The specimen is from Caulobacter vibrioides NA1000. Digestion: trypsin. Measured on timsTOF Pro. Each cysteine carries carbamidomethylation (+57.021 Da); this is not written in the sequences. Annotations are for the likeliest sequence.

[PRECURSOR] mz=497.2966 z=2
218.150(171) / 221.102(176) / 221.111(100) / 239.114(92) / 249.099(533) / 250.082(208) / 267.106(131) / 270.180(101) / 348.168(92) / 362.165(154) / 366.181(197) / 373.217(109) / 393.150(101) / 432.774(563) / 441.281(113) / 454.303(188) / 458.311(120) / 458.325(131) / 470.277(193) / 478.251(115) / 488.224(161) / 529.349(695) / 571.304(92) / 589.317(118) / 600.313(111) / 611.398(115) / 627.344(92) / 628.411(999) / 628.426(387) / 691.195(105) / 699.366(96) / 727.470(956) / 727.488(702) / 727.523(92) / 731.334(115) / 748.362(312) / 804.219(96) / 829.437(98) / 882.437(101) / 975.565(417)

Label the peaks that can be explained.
[(458.311, "y(4)"), (529.349, "y(5)"), (628.411, "y(6)"), (727.488, "y(7)"), (432.774, "y(8)(2+)"), (267.106, "b(2)"), (366.181, "b(3)"), (441.281, "y(4)-NH3"), (611.398, "y(6)-NH3"), (249.099, "b(2)-H2O"), (348.168, "b(3)-H2O"), (239.114, "a(2)")]

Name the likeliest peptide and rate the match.
EHVVALIGR (99%)

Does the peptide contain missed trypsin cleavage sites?
There are none.